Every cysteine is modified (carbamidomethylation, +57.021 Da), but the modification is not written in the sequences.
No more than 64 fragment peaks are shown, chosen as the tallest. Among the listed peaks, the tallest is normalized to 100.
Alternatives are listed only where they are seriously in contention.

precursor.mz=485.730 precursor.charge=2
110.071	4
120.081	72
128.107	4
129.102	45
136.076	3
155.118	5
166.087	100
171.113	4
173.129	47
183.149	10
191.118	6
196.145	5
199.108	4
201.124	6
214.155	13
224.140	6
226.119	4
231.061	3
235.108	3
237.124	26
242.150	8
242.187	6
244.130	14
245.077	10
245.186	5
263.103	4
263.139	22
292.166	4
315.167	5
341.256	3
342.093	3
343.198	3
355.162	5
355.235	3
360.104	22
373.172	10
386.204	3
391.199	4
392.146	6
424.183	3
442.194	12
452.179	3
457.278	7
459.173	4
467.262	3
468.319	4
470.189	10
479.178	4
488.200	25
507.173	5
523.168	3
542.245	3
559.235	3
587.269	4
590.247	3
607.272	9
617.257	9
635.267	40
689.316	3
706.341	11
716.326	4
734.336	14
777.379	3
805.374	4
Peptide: KDEDFVAF (prob. 0.99)
Modified residues: none
Monoisotopic mass: 969.4444 Da
Share of listed intensity explained: 59%
Cleavages seen: 6 of 7
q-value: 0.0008
From protein: Mitochondrial-processing peptidase subunit alpha (mppa-1, Q95XN2)
Protein's organism: Caenorhabditis elegans
Order not fixed by the main ion series: K1-D2
Ions assigned: [(120.081, "immonium F"), (166.087, "y1"), (171.113, "int. VA"), (226.119, "b2-H2O"), (235.108, "int. DF-CO"), (237.124, "y2"), (244.130, "b2"), (245.077, "int. DE"), (263.103, "int. DF"), (342.093, "int. DED-H2O"), (355.162, "b3-H2O"), (360.104, "int. DED"), (373.172, "b3"), (392.146, "int. EDF"), (470.189, "b4-H2O"), (488.200, "b4"), (507.173, "int. DEDF"), (607.272, "a5"), (617.257, "b5-H2O"), (635.267, "b5"), (706.341, "a6"), (716.326, "b6-H2O"), (734.336, "b6"), (777.379, "a7"), (805.374, "b7")]

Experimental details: The sample under study is from Caenorhabditis elegans. Experimental condition: strain: syp-4::ha(ie29); gfp::cosa-1(meIs8); genotype: HA-tagged SYP-4, GFP-tagged COSA-1; material: meiotic nuclei from germline; time: young adult (48 hours after L1); medium: peptone-enriched nematode growth medium with E. coli OP50; treatment: bait: anti-HA antibody (SYP-4::HA); extract: anti-HA immunoprecipitation, in-gel digestion. The protein sample was treated with chymotrypsin for digestion.